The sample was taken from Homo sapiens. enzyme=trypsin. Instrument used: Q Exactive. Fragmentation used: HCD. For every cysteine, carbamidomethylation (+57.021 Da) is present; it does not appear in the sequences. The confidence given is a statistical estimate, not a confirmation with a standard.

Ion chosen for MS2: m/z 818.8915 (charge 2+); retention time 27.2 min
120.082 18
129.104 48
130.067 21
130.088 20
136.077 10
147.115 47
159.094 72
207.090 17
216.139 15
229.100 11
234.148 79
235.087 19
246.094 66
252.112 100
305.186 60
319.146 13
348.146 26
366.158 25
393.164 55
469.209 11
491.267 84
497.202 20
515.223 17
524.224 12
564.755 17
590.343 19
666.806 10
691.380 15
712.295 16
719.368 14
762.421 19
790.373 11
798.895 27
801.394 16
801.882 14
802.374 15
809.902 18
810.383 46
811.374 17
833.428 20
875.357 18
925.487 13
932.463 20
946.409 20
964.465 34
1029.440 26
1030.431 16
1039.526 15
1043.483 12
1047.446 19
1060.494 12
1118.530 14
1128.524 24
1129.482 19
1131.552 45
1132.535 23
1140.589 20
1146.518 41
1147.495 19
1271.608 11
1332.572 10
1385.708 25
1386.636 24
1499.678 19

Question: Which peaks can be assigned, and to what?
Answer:
* 129.104 = y1-H2O
* 130.088 = y1-NH3
* 136.077 = imm(Y)
* 147.115 = y1
* 159.094 = imm(W)
* 216.139 = y2-H2O
* 234.148 = y2
* 235.087 = b2-NH3
* 246.094 = NM internal
* 252.112 = b2
* 305.186 = y3
* 348.146 = b3-H2O
* 366.158 = b3
* 491.267 = y4
* 497.202 = b4
* 515.223 = b9-H2O++
* 524.224 = b9++
* 564.755 = b10-H2O++
* 590.343 = y5
* 666.806 = b11++
* 691.380 = y6
* 712.295 = b6
* 762.421 = y7
* 810.383 = p-NH3++
* 875.357 = b7
* 925.487 = y8
* 946.409 = b8
* 1029.440 = b9-H2O
* 1030.431 = b9-NH3
* 1039.526 = y9
* 1047.446 = b9
* 1128.524 = b10-H2O
* 1129.482 = b10-NH3
* 1140.589 = y10
* 1146.518 = b10
* 1271.608 = y11
* 1332.572 = b11

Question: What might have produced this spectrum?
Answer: {"HNNMTNYATVWASK": 0.99}